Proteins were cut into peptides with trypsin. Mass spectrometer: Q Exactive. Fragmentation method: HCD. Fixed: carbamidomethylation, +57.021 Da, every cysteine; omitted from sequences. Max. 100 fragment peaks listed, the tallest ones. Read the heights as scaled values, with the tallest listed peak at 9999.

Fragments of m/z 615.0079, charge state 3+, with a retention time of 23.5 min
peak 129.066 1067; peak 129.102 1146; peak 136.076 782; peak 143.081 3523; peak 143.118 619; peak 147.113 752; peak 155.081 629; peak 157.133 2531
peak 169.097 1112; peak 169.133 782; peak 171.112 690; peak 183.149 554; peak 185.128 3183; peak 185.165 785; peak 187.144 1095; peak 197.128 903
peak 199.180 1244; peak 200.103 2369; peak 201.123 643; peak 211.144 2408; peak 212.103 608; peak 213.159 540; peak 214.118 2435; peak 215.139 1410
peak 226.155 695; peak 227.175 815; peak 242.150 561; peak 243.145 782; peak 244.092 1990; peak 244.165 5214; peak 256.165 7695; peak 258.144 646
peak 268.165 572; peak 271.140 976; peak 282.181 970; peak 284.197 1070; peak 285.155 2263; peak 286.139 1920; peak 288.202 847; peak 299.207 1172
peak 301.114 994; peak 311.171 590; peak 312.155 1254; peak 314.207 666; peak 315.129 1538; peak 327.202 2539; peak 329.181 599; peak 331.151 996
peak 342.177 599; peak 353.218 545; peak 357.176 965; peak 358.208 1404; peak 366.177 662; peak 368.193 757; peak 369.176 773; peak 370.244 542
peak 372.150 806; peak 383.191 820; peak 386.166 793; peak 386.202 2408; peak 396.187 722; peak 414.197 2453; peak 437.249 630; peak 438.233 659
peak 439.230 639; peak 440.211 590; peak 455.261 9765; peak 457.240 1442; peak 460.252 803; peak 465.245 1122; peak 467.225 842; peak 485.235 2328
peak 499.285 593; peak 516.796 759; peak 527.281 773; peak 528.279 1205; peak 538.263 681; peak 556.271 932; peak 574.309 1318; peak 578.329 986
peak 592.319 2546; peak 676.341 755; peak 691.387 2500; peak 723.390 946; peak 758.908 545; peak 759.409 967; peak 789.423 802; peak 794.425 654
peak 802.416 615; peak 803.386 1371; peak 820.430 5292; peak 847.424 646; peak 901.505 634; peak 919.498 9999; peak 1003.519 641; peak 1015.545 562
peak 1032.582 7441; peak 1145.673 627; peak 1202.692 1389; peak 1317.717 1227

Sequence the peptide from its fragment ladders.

Neutral mass 1842.002 Da (precursor m/z 615.0079, 3+).

Beginning at water plus a proton (19.018), read the y ions from the C-terminus:
y1 147.113: +128.095 = K
y2 244.165: +97.052 = P
y3 358.208: +114.043 = N
y5 592.319: +234.111 = perhaps A + Y, or F + S, or H + P (order unknown)
y6 691.387: +99.068 = V
y7 820.430: +129.043 = E
y8 919.498: +99.068 = V
y9 1032.582: +113.084 = L/I
y10 1145.673: +113.091 = L/I
y11 1202.692: +57.019 = G
y12 1317.717: +115.025 = D
Last y ion to whole peptide (MH+): 525.29 = an unread stretch

Stepping through the b ions from the N-terminus, beginning from a proton (1.007):
b2 143.081: +142.074 = a mass that would fit A + A
b3 256.165: +113.084 = L/I
b4 327.202: +71.037 = A
b 455.261: +128.059 = perhaps Q, or A + G (order unknown)

Between the cleavages of b 455.261 and y 1317.717, by the precursor mass: 71.04 = A

What the steps support is <gap 142.074>LA<gap 128.059>ADGLLVEV<gap 234.111>NPK; they leave the rest open. Leu and Ile weigh the same, so both are written L.

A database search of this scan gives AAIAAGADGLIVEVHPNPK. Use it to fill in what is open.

142.074 Da is AA, whose residues add up to 142.074.
128.059 Da is AG, whose residues add up to 128.059.
234.111 Da is HP, whose residues add up to 234.112.
The peptide's calculated mass is 1842.000 Da.

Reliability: high
Interpreted peaks: 147.113: y1+, 244.165: y2+, 358.208: y3+, 592.319: y5+, 691.387: y6+, 820.430: y7+, 919.498: y8+, 460.252: y8++, 1032.582: y9+, 516.796: y9++, 1145.673: y10+, 1202.692: y11+, 1317.717: y12+, 723.390: y14++, 758.908: y15++, 794.425: y16++, 143.081: b2+, 256.165: b3+, 327.202: b4+, 455.261: b6+, 129.102: y1-H2O+, 226.155: y2-H2O+, 438.233: y4-NH3+, 802.416: y7-H2O+, 437.249: b6-H2O+, 299.207: a4+, 129.066: AG internal, 143.118: GL-CO internal, 157.133: AI-CO internal, 171.112: GL internal, 185.128: AI internal, 185.165: IV-CO internal, 199.180: LI-CO internal, 200.103: AAG internal, 212.103: PN internal, 213.159: IV internal, 227.175: LI internal, 244.092: GAD internal, 271.140: AAGA internal, 284.197: GLI internal, 286.139: DGL internal, 301.114: GADG internal, 315.129: AGAD internal, 357.176: ADGL internal, 366.177: EVH internal, 465.245: VEVH internal, 759.409: y15++ isotope